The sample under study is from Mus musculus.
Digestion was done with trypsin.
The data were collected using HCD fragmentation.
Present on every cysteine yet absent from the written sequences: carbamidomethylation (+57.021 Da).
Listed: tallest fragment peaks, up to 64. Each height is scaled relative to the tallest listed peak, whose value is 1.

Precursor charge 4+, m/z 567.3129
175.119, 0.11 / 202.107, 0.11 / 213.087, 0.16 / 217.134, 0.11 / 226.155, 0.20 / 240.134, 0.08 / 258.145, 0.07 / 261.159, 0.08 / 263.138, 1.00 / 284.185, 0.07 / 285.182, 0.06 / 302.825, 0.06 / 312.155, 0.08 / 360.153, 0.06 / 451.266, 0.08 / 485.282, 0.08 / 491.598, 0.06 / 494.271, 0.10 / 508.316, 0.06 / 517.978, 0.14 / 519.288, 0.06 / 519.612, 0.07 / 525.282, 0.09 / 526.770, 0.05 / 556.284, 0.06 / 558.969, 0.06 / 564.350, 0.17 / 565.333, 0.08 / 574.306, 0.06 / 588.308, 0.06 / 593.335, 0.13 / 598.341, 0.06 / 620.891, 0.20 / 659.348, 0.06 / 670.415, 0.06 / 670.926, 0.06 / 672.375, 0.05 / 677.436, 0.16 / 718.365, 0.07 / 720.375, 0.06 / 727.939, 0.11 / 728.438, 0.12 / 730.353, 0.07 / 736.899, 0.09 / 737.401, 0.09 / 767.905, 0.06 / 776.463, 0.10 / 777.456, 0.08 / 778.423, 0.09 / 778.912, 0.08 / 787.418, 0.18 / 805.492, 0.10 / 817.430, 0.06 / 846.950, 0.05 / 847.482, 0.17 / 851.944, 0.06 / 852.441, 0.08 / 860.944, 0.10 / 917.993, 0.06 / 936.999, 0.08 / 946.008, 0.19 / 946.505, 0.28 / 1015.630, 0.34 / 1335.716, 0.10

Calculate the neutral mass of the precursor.
By the relation M = (m/z − 1.00728) × 4, M is 2265.222 Da.

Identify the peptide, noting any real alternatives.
{"GSLVHVKDTDIAVHTFLGIPF": 0.99}

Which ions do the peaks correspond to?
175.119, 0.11 ? / 202.107, 0.11 ? / 213.087, 0.16 ? / 217.134, 0.11 ? / 226.155, 0.20 ? / 240.134, 0.08 b3-18 / 258.145, 0.07 b3 / 261.159, 0.08 FL internal / 263.138, 1.00 y2 / 284.185, 0.07 ? / 285.182, 0.06 ? / 302.825, 0.06 ? / 312.155, 0.08 ? / 360.153, 0.06 ? / 451.266, 0.08 ? / 485.282, 0.08 ? / 491.598, 0.06 b14^3 / 494.271, 0.10 b5 / 508.316, 0.06 ? / 517.978, 0.14 ? / 519.288, 0.06 ? / 519.612, 0.07 ? / 525.282, 0.09 b15^3 / 526.770, 0.05 b10^2 / 556.284, 0.06 ? / 558.969, 0.06 ? / 564.350, 0.17 ? / 565.333, 0.08 ? / 574.306, 0.06 b16^3 / 588.308, 0.06 ? / 593.335, 0.13 b6 / 598.341, 0.06 ? / 620.891, 0.20 ? / 659.348, 0.06 ? / 670.415, 0.06 ? / 670.926, 0.06 ? / 672.375, 0.05 ? / 677.436, 0.16 ? / 718.365, 0.07 ? / 720.375, 0.06 ? / 727.939, 0.11 ? / 728.438, 0.12 ? / 730.353, 0.07 ? / 736.899, 0.09 b14^2 / 737.401, 0.09 b14^2+i / 767.905, 0.06 ? / 776.463, 0.10 ? / 777.456, 0.08 ? / 778.423, 0.09 ? / 778.912, 0.08 b15-17^2 / 787.418, 0.18 b15^2 / 805.492, 0.10 ? / 817.430, 0.06 ? / 846.950, 0.05 ? / 847.482, 0.17 ? / 851.944, 0.06 b16-18^2 / 852.441, 0.08 b16-17^2 / 860.944, 0.10 b16^2 / 917.993, 0.06 ? / 936.999, 0.08 b18-18^2 / 946.008, 0.19 b18^2 / 946.505, 0.28 y17-18^2 / 1015.630, 0.34 ? / 1335.716, 0.10 b13